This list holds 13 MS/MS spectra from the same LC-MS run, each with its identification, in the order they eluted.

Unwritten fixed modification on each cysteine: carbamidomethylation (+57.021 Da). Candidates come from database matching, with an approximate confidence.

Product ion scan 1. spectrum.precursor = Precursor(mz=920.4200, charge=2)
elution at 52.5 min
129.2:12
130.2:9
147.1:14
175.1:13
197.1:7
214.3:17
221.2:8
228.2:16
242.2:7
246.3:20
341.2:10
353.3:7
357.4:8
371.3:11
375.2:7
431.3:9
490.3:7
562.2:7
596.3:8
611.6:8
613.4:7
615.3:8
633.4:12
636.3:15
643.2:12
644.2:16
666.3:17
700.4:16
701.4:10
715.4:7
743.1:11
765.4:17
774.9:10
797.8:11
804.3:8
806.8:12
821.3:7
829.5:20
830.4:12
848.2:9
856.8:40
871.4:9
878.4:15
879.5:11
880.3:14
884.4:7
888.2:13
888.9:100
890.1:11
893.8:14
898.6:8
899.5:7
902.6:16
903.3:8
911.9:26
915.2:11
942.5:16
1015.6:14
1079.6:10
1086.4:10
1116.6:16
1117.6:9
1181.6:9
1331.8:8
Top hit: LNM(ox)DGLTHIESYM(ox)QR (0.99)
PTMs: oxidation on M3 and oxidation on M13; Molecular formula: C76H122N22O27S2; Share of listed intensity explained: 17%; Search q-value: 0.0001
Fragment annotation: 175.1 is y1 | 228.2 is b2 | 375.2 is b3 | 490.3 is b4 | 596.3 is y4-NH3 | 613.4 is y4 | 700.4 is y5 | 829.5 is y6 | 830.4 is y6 iso1 | 898.6 is b8 | 942.5 is y7 | 1079.6 is y8

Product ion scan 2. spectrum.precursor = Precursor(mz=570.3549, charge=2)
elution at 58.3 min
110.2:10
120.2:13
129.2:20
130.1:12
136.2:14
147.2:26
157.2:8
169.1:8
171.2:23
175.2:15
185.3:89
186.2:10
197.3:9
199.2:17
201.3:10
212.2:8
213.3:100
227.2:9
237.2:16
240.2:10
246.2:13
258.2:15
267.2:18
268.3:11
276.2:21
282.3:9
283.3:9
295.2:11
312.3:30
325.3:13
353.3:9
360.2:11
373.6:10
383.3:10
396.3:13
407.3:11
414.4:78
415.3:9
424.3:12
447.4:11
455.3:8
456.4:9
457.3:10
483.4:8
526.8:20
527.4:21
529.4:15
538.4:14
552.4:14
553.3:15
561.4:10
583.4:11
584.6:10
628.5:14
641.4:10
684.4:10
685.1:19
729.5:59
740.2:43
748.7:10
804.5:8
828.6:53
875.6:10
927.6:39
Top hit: VLVVTVDPAVK (0.99)
PTMs: none; Molecular formula: C53H94N12O15; Share of listed intensity explained: 48%; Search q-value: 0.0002
Fragment annotation: 129.2 is y1-H2O | 147.2 is y1 | 185.3 is a2 | 213.3 is b2 | 246.2 is y2 | 312.3 is b3 | 383.3 is a4 | 396.3 is y4-H2O | 414.4 is y4 | 415.3 is y4 iso1 | 529.4 is y5 | 561.4 is precursor-H2O(2+) | 628.5 is y6 | 729.5 is y7 | 828.6 is y8 | 927.6 is y9

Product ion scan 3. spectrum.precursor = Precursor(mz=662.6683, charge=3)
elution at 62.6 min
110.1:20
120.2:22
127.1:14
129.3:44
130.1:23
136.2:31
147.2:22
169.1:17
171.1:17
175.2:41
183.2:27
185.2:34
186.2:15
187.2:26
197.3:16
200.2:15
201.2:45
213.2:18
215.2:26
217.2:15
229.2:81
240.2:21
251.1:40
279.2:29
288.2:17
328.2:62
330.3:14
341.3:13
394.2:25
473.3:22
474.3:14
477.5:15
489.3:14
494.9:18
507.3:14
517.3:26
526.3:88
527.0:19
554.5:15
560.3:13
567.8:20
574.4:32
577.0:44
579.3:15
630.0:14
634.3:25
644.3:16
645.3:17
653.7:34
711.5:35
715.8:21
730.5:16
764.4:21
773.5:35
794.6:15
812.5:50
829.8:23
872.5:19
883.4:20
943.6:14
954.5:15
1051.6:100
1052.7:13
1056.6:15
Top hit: LDVLDYDTPAATHTGQIR (0.99)
PTMs: none; Molecular formula: C86H136N24O30; Share of listed intensity explained: 48%; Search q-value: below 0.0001
Fragment annotation: 110.1 is Imm-H | 136.2 is Imm-Y | 175.2 is y1 | 201.2 is a2 | 229.2 is b2 | 288.2 is y2 | 328.2 is b3 | 473.3 is y4 | 526.3 is y10(2+) | 574.4 is y5 | 577.0 is y11(2+) | 634.3 is y12(2+) | 711.5 is y6 | 715.8 is y13(2+) | 773.5 is y14(2+) | 812.5 is y7 | 883.4 is y8 | 954.5 is y9 | 1051.6 is y10 | 1052.7 is y10 iso1

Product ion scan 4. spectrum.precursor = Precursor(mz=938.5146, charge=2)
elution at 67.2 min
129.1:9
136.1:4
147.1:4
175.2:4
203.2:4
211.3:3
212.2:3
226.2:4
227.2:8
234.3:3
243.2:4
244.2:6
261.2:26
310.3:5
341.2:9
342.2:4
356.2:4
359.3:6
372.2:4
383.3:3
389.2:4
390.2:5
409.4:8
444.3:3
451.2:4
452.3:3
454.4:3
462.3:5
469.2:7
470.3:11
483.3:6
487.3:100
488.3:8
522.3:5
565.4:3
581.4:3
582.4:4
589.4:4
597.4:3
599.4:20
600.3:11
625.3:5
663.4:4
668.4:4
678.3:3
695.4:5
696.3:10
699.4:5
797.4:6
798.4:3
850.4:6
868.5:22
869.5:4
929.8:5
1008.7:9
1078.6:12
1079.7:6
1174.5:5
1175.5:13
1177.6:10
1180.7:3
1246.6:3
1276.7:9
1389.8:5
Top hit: KGFEYATAPLVVIPENK (0.99)
PTMs: none; Molecular formula: C88H138N20O25; Share of listed intensity explained: 66%; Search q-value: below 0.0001
Fragment annotation: 129.1 is y1-H2O | 136.1 is Imm-Y | 147.1 is y1 | 243.2 is y2-H2O | 244.2 is y2-NH3 | 261.2 is y2 | 372.2 is y3-H2O | 390.2 is y3 | 444.3 is b4-H2O | 462.3 is b4 | 469.2 is y4-H2O | 470.3 is y4-NH3 | 487.3 is y4 | 488.3 is y4 iso1 | 582.4 is y5-H2O | 597.4 is a5 | 600.3 is y5 | 625.3 is b5 | 668.4 is a6 | 678.3 is b6-H2O | 696.3 is b6 | 699.4 is y6 | 797.4 is b7 | 850.4 is b8-H2O | 868.5 is b8 | 869.5 is b8 iso1 | 1008.7 is y9 | 1078.6 is b10 | 1177.6 is b11 | 1180.7 is y11 | 1276.7 is b12 | 1389.8 is b13

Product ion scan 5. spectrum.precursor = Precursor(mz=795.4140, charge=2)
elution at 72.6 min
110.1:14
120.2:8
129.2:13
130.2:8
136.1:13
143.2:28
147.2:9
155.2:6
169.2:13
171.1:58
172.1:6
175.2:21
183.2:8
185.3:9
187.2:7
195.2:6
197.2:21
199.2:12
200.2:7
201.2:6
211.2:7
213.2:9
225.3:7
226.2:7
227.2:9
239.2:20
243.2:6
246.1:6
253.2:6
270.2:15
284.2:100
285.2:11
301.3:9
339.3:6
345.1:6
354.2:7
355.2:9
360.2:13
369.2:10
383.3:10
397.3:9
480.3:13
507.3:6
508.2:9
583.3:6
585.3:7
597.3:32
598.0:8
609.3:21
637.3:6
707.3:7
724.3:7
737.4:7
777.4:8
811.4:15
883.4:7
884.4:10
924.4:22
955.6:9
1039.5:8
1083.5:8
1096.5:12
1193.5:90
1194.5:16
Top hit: AVLLPGDLSDESFAR (0.99)
PTMs: none; Molecular formula: C70H112N18O24; Share of listed intensity explained: 54%; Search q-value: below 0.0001
Fragment annotation: 120.2 is Imm-F | 143.2 is a2 | 171.1 is b2 | 175.2 is y1 | 246.1 is y2 | 284.2 is b3 | 369.2 is a4 | 397.3 is b4 | 480.3 is y4 | 597.3 is y11(2+) | 609.3 is y5 | 707.3 is y6-NH3 | 724.3 is y6 | 811.4 is y7 | 924.4 is y8 | 1039.5 is y9 | 1096.5 is y10 | 1193.5 is y11 | 1194.5 is y11 iso1

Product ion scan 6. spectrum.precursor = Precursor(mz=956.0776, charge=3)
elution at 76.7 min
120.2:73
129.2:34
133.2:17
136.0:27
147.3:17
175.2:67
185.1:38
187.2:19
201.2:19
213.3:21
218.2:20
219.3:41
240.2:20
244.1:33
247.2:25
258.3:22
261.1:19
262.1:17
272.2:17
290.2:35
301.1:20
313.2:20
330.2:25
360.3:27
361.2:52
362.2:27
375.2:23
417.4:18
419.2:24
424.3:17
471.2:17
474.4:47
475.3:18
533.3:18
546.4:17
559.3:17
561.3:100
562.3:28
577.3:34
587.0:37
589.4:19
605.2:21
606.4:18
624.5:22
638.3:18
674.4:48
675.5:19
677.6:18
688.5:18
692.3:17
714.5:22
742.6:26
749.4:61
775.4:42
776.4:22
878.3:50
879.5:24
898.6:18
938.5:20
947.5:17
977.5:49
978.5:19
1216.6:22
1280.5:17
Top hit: FVLM(ox)NTEEQDCGFNGGEM(ox)TLSLADR (0.90)
PTMs: oxidation on M4 and oxidation on M18; Molecular formula: C118H184N32O45S3; Share of listed intensity explained: 37%; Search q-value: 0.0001
Fragment annotation: 120.2 is Imm-F | 175.2 is y1 | 219.3 is a2 | 247.2 is b2 | 290.2 is y2 | 360.3 is b3 | 361.2 is y3 | 474.4 is y4 | 475.3 is y4 iso1 | 561.3 is y5 | 562.3 is y5 iso1 | 674.4 is y6 | 675.5 is y6 iso1 | 742.6 is y14(2+) | 775.4 is y7 | 776.4 is y7 iso1

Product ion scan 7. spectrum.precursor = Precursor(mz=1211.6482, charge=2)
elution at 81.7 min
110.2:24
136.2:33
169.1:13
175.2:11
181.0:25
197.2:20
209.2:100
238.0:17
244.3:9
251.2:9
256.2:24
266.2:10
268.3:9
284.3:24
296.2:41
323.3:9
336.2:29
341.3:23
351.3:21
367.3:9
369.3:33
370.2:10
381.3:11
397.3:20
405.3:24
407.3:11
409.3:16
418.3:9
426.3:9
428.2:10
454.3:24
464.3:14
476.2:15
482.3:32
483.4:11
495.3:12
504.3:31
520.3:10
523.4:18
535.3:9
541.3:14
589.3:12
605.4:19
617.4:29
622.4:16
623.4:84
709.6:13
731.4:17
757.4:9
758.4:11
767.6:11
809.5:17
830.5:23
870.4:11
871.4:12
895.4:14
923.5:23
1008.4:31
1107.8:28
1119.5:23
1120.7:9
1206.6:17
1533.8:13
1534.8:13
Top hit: HAPVVINVSGLESPVNWPELHK (0.99)
PTMs: none; Molecular formula: C111H172N30O31; Share of listed intensity explained: 40%; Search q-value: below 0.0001
Fragment annotation: 209.2 is b2 | 266.2 is y2-H2O | 284.3 is y2 | 397.3 is y3 | 405.3 is b4 | 504.3 is b5 | 605.4 is y5-H2O | 617.4 is b6 | 623.4 is y5 | 731.4 is b7 | 809.5 is y6 | 830.5 is b8 | 923.5 is y7 | 1107.8 is y20(2+) | 1119.5 is y9 | 1120.7 is y9 iso1 | 1206.6 is y10

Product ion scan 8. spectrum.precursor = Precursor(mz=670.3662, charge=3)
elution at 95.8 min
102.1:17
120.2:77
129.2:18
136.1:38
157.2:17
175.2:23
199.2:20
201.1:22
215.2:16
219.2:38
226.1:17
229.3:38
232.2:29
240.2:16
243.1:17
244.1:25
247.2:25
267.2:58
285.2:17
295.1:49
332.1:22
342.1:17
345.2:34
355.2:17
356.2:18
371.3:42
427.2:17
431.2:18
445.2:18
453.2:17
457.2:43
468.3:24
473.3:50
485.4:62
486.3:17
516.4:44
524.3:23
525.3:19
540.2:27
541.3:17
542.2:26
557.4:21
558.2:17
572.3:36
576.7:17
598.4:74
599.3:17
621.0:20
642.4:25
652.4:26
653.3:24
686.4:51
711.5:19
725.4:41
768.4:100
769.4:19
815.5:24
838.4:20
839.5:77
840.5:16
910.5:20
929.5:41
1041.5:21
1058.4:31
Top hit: ASVNGLPMIDTAAGLLNPVR (0.90)
PTMs: none; Molecular formula: C87H149N25O27S; Share of listed intensity explained: 31%; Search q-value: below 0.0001
Fragment annotation: 175.2 is y1 | 243.1 is y4(2+) | 356.2 is y6(2+) | 371.3 is y3 | 468.3 is y4-NH3 | 485.4 is y4 | 486.3 is y4 iso1 | 524.3 is b6-H2O | 542.2 is b6 | 598.4 is y5 | 599.3 is y5 iso1 | 711.5 is y6 | 768.4 is y7 | 769.4 is y7 iso1 | 839.5 is y8 | 840.5 is y8 iso1 | 910.5 is y9

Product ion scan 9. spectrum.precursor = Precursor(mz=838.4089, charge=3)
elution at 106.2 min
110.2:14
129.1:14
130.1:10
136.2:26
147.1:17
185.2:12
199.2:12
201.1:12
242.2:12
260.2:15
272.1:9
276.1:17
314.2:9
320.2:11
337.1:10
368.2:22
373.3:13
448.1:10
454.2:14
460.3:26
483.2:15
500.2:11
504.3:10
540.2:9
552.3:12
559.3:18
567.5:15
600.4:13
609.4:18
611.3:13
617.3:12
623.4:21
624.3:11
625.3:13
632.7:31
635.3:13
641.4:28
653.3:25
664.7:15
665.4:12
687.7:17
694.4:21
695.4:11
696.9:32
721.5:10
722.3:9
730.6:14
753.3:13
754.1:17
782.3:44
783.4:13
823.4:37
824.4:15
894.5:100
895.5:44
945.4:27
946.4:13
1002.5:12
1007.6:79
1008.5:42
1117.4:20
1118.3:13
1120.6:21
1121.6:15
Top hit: VPEIRPPM(ox)ALEAWCAEQDSGLK (0.90)
PTMs: oxidation on M8; Molecular formula: C109H173N29O35S2; Share of listed intensity explained: 20%; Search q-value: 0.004
Fragment annotation: 129.1 is y1-H2O | 147.1 is y1 | 242.2 is y2-H2O | 260.2 is y2 | 504.3 is b9(2+) or y9(2+) | 625.3 is b11(2+) | 632.7 is y11(2+) | 754.1 is y13(2+) or b13(2+) | 1007.6 is y9 or b9 | 1120.6 is b10 | 1121.6 is b10 iso1

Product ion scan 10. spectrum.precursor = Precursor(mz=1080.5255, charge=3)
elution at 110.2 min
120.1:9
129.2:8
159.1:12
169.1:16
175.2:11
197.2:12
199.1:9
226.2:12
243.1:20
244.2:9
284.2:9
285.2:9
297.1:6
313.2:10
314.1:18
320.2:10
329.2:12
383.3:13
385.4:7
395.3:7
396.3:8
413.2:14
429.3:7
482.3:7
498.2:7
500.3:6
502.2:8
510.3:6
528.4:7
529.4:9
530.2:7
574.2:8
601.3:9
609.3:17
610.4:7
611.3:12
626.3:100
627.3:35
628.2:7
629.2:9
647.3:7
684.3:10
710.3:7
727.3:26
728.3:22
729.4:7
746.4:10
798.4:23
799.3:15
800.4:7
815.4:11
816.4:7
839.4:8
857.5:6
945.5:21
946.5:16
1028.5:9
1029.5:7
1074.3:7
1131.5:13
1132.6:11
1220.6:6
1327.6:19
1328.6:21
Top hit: EATESEVEQALQNAVNQAPVWFATPPQER (0.90)
PTMs: none; Molecular formula: C141H215N39O49; Share of listed intensity explained: 51%; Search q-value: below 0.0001
Fragment annotation: 120.1 is Imm-F | 159.1 is Imm-W | 175.2 is y1 | 413.2 is b4-H2O | 500.3 is b5-H2O | 502.2 is b9(2+) | 529.4 is y4 | 609.3 is y5-NH3 | 610.4 is y5-NH3 iso1 | 626.3 is y5 | 627.3 is y5 iso1 | 629.2 is b6-H2O | 647.3 is b6 | 710.3 is y6-NH3 | 727.3 is y6 | 746.4 is b7 | 798.4 is y7 | 799.3 is y7 iso1 | 857.5 is b16(2+) | 945.5 is y8 | 946.5 is y8 iso1 | 1131.5 is y9 | 1132.6 is y9 iso1 | 1327.6 is y11

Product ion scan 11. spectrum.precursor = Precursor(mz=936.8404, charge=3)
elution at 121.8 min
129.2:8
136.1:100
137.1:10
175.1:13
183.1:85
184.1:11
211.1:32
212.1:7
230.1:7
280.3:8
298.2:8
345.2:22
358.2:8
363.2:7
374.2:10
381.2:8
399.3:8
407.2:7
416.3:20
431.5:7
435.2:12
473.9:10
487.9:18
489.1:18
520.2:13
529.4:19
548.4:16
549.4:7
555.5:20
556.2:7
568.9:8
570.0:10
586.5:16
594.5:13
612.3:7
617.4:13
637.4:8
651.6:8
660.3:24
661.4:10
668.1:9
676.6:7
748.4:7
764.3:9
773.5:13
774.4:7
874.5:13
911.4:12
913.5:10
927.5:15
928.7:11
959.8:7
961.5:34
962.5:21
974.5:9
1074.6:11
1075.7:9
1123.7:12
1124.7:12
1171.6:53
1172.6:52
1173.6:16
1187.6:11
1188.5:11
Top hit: (pyro)-QLLPIYDKPM(ox)IYYPLSTLMLAGIR (0.99)
PTMs: cyclisation to pyroglutamate on the N-terminus and oxidation on M10; Molecular formula: C133H210N28O34S2; Share of listed intensity explained: 45%; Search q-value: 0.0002
Fragment annotation: 136.1 is Imm-Y | 175.1 is y1 | 345.2 is y3 | 399.3 is y4-NH3 | 407.2 is a4 | 416.3 is y4 | 435.2 is b4 | 529.4 is y5 | 548.4 is b5 | 549.4 is b5 iso1 | 586.5 is y11(2+) | 660.3 is y6 | 661.4 is y6 iso1 | 668.1 is y12(2+) | 773.5 is y7 | 774.4 is y7 iso1 | 874.5 is y8 | 961.5 is y9 | 962.5 is y9 iso1 | 1074.6 is y10 | 1075.7 is y10 iso1 | 1171.6 is y11 | 1187.6 is y20(2+)

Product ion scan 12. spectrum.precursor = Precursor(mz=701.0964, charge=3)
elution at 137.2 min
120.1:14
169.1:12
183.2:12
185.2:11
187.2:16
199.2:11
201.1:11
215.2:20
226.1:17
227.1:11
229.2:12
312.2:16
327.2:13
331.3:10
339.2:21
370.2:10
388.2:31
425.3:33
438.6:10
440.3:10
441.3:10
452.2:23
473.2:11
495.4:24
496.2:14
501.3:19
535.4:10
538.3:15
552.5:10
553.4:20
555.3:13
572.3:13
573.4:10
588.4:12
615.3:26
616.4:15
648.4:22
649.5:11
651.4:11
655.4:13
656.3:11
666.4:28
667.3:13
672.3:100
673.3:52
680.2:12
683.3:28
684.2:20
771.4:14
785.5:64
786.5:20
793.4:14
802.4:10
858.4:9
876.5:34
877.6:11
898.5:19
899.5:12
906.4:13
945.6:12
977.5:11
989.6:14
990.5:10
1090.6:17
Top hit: ITPQLLPVIDLLIGNLGGRV (0.98)
PTMs: none; Molecular formula: C97H169N25O26; Share of listed intensity explained: 45%; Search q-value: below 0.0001
Fragment annotation: 215.2 is b2 | 312.2 is b3 | 331.3 is y3 | 370.2 is y4-H2O | 388.2 is y4 | 440.3 is b4 | 501.3 is y5 | 553.4 is b5 | 615.3 is y6 | 648.4 is b6-H2O | 649.5 is b6-H2O iso1 | 666.4 is b6 | 667.3 is b6 iso1 | 672.3 is y7 | 673.3 is y7 iso1 | 785.5 is y8 | 786.5 is y8 iso1 | 898.5 is y9 | 899.5 is y9 iso1 | 1090.6 is b10

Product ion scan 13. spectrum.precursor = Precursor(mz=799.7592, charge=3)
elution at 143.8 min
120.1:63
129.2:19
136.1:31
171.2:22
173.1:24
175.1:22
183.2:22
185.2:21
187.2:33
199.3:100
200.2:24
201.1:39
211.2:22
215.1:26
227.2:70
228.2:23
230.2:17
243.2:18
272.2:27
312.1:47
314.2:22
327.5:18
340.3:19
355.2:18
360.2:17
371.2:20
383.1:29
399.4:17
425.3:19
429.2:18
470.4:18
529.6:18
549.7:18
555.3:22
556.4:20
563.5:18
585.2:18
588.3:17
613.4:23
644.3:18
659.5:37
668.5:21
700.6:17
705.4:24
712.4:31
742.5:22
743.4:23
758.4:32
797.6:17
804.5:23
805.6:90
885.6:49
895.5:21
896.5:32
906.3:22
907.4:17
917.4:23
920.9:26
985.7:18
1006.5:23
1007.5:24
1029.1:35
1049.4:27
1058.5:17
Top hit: LLLSEACPLILDYHVALDNAR isolated at M+1 (0.90)
PTMs: only the fixed ones; Molecular formula: C107H174N28O32S; Share of listed intensity explained: 41%
Fragment annotation: 136.1 is Imm-Y | 175.1 is y1 | 199.3 is a2 | 227.2 is b2 | 312.1 is a3 | 340.3 is b3 | 360.2 is y3 | 588.3 is y5 | 644.3 is y11(2+) | 659.5 is y6 | 700.6 is y12(2+) | 742.5 is b13-H2O(2+) | 758.4 is y7 | 805.6 is y14(2+) | 885.6 is y15(2+) | 895.5 is y8 | 920.9 is y16(2+) | 985.7 is y17(2+) | 1029.1 is y18(2+) | 1058.5 is y9

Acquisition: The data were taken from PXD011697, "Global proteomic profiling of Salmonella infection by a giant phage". Organism: Salmonella phage SPN3US. Experimental condition: material: cells; medium: M9CA medium with glucose. The sample was digested using trypsin. Instrument for these spectra: Orbitrap Fusion Lumos. Fragment m/z values are accurate only to about 0.5.